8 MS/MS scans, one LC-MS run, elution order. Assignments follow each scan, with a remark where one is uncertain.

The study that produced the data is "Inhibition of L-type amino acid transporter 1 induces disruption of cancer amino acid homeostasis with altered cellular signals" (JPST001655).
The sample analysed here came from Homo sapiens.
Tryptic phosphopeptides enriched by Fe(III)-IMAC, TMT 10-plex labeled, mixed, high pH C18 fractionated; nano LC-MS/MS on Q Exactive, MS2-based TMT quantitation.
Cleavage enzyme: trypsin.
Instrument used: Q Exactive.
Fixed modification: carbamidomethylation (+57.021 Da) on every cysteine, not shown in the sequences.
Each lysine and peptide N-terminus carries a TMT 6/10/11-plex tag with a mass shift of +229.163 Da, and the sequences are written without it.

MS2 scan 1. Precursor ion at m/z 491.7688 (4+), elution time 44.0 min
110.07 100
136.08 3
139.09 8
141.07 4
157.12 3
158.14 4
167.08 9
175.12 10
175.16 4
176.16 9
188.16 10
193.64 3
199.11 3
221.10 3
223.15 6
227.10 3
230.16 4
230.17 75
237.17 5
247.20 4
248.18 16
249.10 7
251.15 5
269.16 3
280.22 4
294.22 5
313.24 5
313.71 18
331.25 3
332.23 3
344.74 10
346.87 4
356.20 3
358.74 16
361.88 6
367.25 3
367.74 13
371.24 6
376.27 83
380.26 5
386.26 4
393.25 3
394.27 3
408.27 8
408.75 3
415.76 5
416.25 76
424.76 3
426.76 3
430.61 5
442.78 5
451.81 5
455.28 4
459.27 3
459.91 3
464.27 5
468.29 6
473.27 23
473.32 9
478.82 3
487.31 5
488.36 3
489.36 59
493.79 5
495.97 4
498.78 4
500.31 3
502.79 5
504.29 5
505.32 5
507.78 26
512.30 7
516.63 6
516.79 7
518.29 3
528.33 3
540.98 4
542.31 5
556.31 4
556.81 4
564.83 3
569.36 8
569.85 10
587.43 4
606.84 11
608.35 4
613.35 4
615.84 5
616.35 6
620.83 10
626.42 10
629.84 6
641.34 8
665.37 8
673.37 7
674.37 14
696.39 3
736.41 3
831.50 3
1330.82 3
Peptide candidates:
1. KEN(+0.98)NS(+79.97)PEHLK, probability 90%
Peaks accounted for:
| m/z | ion |
|---|---|
| 376.27 | y1 |
| 489.36 | y2 |
| 626.42 | y3 |
| 313.71 | y3(2+) |
| 426.76 | y5(2+) |
| 587.43 | b1 |
| 294.22 | b1(2+) |
| 358.74 | b2(2+) |
| 831.50 | b3 |
| 416.25 | b3(2+) |
| 473.27 | b4(2+) |
| 518.29 | y7-H3PO4(2+) |
| 464.27 | b4-H2O(2+) |
| 507.78 | b5-H3PO4(2+) |
| 556.31 | b6-H3PO4(2+) |
| 620.83 | b7-H3PO4(2+) |
| 199.11 | internal PE-CO |
| 223.15 | internal HL-CO |
| 227.10 | internal PE |
| 251.15 | internal HL |
| 110.07 | immonium H |
| 230.17 | cleaved tag |
| 556.81 | b6-H3PO4(2+) iso1 |

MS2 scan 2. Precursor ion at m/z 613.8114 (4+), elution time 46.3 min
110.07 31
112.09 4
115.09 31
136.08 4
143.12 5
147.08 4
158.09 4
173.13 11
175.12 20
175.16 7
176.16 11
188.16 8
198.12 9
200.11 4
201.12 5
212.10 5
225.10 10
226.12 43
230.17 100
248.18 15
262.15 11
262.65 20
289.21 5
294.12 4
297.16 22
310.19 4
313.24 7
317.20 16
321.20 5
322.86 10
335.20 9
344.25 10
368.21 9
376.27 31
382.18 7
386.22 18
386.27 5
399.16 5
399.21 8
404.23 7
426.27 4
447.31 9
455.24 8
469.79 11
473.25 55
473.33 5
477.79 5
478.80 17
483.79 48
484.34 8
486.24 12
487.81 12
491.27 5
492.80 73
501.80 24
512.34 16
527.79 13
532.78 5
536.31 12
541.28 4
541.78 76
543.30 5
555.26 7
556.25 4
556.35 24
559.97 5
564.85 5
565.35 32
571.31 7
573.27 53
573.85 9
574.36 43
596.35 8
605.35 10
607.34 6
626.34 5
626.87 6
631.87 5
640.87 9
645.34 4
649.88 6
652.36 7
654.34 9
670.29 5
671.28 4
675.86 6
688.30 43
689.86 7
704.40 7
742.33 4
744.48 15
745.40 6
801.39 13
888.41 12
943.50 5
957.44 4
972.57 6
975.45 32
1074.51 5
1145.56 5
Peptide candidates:
1. SSSPGKPQAVS(+79.97)SLN(+0.98)SSHSR, probability 90%
Peaks accounted for:
| m/z | ion |
|---|---|
| 175.12 | y1 |
| 262.15 | y2 |
| 399.21 | y3 |
| 200.11 | y3(2+) |
| 486.24 | y4 |
| 573.27 | y5 |
| 688.30 | y6 |
| 801.39 | y7 |
| 888.41 | y8 |
| 317.20 | b1 |
| 404.23 | b2 |
| 491.27 | b3 |
| 645.34 | b5 |
| 501.80 | b6(2+) |
| 649.88 | b9(2+) |
| 158.09 | y1-NH3 |
| 382.18 | y3-NH3 |
| 555.26 | y5-H2O |
| 556.25 | y5-NH3 |
| 670.29 | y6-H2O |
| 671.28 | y6-NH3 |
| 957.44 | y9-H3PO4 |
| 386.22 | b2-H2O |
| 473.25 | b3-H2O |
| 492.80 | b6-H2O(2+) |
| 605.35 | b8-H2O(2+) |
| 640.87 | b9-H2O(2+) |
| 289.21 | a1 |
| 297.16 | internal PQA |
| 399.16 | internal SSHS |
| 512.34 | internal PGK |
| 110.07 | immonium H |
| 112.09 | immonium R-NH3 |
| 230.17 | cleaved tag |

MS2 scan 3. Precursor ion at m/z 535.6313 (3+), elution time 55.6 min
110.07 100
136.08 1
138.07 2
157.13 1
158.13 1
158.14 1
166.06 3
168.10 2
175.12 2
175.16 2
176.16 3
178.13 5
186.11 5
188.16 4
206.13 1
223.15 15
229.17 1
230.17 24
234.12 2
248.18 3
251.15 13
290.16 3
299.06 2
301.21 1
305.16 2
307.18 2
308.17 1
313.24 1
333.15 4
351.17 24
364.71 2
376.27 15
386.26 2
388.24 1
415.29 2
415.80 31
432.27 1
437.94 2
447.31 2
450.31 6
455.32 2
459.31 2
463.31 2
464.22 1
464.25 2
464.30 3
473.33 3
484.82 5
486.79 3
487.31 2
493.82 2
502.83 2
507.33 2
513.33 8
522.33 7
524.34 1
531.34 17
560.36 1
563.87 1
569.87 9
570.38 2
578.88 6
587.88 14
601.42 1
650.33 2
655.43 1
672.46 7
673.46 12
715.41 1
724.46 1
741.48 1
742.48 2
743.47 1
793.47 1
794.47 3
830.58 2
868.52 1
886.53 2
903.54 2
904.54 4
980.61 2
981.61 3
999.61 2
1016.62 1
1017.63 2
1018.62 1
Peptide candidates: unassigned

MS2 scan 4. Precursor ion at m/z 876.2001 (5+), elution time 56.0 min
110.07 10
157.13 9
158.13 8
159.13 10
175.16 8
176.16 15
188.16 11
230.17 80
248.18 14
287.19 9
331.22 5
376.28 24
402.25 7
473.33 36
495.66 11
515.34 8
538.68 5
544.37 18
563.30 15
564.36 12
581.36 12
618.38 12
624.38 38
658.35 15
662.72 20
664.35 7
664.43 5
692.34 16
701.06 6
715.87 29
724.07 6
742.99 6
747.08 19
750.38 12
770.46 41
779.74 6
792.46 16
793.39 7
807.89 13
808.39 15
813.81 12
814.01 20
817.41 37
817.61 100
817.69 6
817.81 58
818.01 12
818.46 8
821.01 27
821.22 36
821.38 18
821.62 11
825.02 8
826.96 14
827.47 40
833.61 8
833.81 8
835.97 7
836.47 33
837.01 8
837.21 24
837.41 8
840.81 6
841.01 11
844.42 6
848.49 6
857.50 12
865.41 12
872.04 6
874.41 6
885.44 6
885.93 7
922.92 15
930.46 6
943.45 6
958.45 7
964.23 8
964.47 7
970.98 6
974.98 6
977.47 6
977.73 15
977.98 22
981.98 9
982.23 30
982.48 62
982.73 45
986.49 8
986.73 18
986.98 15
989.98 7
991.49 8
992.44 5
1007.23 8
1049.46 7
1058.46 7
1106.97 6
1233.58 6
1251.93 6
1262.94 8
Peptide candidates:
1. GFEEEHKDS(+79.97)DDDS(+79.97)S(+79.97)DDEQEKKPEAPK, probability 98%
Peaks accounted for:
| m/z | ion |
|---|---|
| 376.28 | y1 |
| 473.33 | y2 |
| 544.37 | y3 |
| 770.46 | y5 |
| 564.36 | y6(2+) |
| 742.99 | y7(2+) |
| 495.66 | y7(3+) |
| 538.68 | y8(3+) |
| 581.36 | y9(3+) |
| 624.38 | y10(3+) |
| 662.72 | y11(3+) |
| 701.06 | y12(3+) |
| 287.19 | b1 |
| 563.30 | b3 |
| 692.34 | b4 |
| 821.38 | b5 |
| 958.45 | b6 |
| 658.35 | b7(2+) |
| 715.87 | b8(2+) |
| 750.38 | b9-H3PO4(2+) |
| 807.89 | b10-H3PO4(2+) |
| 865.41 | b11-H3PO4(2+) |
| 922.92 | b12-H3PO4(2+) |
| 664.35 | a4 |
| 793.39 | a5 |
| 110.07 | immonium H |
| 230.17 | cleaved tag |
| 808.39 | b10-H3PO4(2+) iso1 |

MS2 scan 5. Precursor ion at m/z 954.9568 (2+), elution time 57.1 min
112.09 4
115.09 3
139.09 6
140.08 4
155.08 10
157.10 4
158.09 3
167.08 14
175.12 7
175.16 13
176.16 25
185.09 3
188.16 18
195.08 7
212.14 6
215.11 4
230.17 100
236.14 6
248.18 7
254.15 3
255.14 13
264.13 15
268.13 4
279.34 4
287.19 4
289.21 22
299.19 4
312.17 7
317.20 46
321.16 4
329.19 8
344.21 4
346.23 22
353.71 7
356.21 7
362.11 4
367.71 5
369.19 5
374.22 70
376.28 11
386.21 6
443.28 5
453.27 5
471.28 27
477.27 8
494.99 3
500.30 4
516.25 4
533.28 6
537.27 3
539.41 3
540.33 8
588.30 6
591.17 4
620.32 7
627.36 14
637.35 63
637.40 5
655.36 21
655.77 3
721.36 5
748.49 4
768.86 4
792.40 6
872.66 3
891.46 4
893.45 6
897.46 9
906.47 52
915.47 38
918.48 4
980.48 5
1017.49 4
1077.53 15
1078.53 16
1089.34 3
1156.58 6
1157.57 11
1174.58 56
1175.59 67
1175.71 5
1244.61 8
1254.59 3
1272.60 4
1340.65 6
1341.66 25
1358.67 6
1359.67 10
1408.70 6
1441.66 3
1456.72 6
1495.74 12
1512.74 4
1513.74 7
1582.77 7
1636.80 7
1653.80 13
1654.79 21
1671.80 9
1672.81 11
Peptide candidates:
1. SGPPS(+79.97)PPSTATSFGGPR, probability 99%
Peaks accounted for:
| m/z | ion |
|---|---|
| 175.12 | y1 |
| 329.19 | y3 |
| 386.21 | y4 |
| 533.28 | y5 |
| 620.32 | y6 |
| 721.36 | y7 |
| 792.40 | y8 |
| 893.45 | y9 |
| 980.48 | y10 |
| 1077.53 | y11 |
| 1174.58 | y12 |
| 317.20 | b1 |
| 374.22 | b2 |
| 471.28 | b3 |
| 158.09 | y1-NH3 |
| 255.14 | y2-NH3 |
| 312.17 | y3-NH3 |
| 369.19 | y4-NH3 |
| 516.25 | y5-NH3 |
| 1156.58 | y12-H2O |
| 1157.57 | y12-NH3 |
| 1340.65 | y14-H3PO4 |
| 356.21 | b2-H2O |
| 453.27 | b3-H2O |
| 637.35 | b5-H3PO4 |
| 1636.80 | b16-H3PO4 |
| 289.21 | a1 |
| 346.23 | a2 |
| 443.28 | a3 |
| 362.11 | internal PPS(+79.97) |
| 112.09 | immonium R-NH3 |
| 230.17 | cleaved tag |
| 1078.53 | y11 iso1 |
| 1175.59 | y12 iso1 |

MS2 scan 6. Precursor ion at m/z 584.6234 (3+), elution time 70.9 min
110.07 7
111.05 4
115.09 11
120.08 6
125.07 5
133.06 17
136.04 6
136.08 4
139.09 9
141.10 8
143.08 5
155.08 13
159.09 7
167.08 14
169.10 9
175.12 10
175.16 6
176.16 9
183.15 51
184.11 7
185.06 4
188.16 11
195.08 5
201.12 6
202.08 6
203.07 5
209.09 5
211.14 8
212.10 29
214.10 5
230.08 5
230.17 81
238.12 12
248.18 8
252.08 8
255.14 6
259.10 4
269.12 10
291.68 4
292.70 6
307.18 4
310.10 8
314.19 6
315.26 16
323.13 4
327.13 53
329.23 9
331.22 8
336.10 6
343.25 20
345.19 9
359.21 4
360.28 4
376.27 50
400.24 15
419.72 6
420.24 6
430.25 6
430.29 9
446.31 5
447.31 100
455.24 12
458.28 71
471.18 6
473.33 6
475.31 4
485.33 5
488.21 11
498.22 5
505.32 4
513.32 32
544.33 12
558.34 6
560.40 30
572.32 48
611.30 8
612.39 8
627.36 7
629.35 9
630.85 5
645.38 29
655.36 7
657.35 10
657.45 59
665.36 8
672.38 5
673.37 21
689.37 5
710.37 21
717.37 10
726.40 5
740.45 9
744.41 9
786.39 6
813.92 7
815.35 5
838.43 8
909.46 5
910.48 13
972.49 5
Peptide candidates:
1. TS(+79.97)IVQAAAGGVPGGGSN, probability 90%
Peaks accounted for:
| m/z | ion |
|---|---|
| 133.06 | y1 |
| 488.21 | y6 |
| 331.22 | b1 |
| 498.22 | b2 |
| 611.30 | b3 |
| 710.37 | b4 |
| 838.43 | b5 |
| 909.46 | b6 |
| 202.08 | y2-H2O |
| 203.07 | y2-NH3 |
| 259.10 | y3-H2O |
| 471.18 | y6-NH3 |
| 400.24 | b2-H3PO4 |
| 513.32 | b3-H3PO4 |
| 612.39 | b4-H3PO4 |
| 740.45 | b5-H3PO4 |
| 230.17 | cleaved tag |

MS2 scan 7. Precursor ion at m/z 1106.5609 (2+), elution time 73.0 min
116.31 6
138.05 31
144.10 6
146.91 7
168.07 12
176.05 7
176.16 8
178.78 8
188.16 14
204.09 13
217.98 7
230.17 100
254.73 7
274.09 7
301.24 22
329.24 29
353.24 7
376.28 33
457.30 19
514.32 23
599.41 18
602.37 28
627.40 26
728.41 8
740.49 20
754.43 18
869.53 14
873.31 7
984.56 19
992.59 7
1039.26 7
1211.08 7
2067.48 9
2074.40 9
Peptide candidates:
1. VQGLLEN(+0.98)GDS(+79.97)VTSPEK, probability 90%
Peaks accounted for:
| m/z | ion |
|---|---|
| 376.28 | y1 |
| 602.37 | y3 |
| 329.24 | b1 |
| 457.30 | b2 |
| 514.32 | b3 |
| 627.40 | b4 |
| 740.49 | b5 |
| 869.53 | b6 |
| 984.56 | b7 |
| 301.24 | a1 |
| 599.41 | a4 |
| 230.17 | cleaved tag |

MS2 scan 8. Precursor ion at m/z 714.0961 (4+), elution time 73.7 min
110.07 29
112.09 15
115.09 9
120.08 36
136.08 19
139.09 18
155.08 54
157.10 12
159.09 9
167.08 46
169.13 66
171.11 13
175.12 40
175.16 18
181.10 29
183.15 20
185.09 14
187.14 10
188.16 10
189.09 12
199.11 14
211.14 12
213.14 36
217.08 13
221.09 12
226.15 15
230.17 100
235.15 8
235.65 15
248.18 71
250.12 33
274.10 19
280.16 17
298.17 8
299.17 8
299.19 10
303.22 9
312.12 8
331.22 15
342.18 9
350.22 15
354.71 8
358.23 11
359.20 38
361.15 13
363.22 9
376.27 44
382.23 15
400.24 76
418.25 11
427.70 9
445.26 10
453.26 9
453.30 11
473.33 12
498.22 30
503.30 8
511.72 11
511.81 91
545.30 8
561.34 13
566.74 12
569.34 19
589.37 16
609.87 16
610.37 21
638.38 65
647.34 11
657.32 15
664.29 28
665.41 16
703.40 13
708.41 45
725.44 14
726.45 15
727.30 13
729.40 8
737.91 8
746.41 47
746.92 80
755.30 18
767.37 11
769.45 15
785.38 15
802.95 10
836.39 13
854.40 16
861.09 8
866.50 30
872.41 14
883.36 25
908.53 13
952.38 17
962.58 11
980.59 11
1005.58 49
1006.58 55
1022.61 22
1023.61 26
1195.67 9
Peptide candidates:
1. TS(+79.97)PCQSPT(+79.97)ISEGPVPSLPIRPSR selected as M+1, probability 55%
2. TS(+79.97)PCQS(+79.97)PTISEGPVPSLPIRPSR selected as M+1, probability 45%
Peaks accounted for for the first candidate:
| m/z | ion |
|---|---|
| 175.12 | y1 |
| 359.20 | y3 |
| 725.44 | y6 |
| 363.22 | y6(2+) |
| 1022.61 | y9 |
| 511.81 | y9(2+) |
| 561.34 | y10(2+) |
| 609.87 | y11(2+) |
| 638.38 | y12(2+) |
| 746.41 | y14(2+) |
| 802.95 | y15(2+) |
| 331.22 | b1 |
| 498.22 | b2 |
| 755.30 | b4 |
| 883.36 | b5 |
| 342.18 | y3-NH3 |
| 610.37 | y5-H2O |
| 708.41 | y6-NH3 |
| 354.71 | y6-NH3(2+) |
| 908.53 | y8-NH3 |
| 1005.58 | y9-NH3 |
| 737.91 | y14-NH3(2+) |
| 400.24 | b2-H3PO4 |
| 657.32 | b4-H3PO4 |
| 785.38 | b5-H3PO4 |
| 872.41 | b6-H3PO4 |
| 952.38 | b6-H2O |
| 303.22 | a1 |
| 727.30 | a4 |
| 274.10 | internal SEG |
| 280.16 | internal PSL-H2O |
| 298.17 | internal PSL |
| 112.09 | immonium R-NH3 |
| 230.17 | cleaved tag |
| 726.45 | y6 iso1 |
| 746.92 | y14(2+) iso1 |
| 1006.58 | y9-NH3 iso1 |
| 1023.61 | y9 iso1 |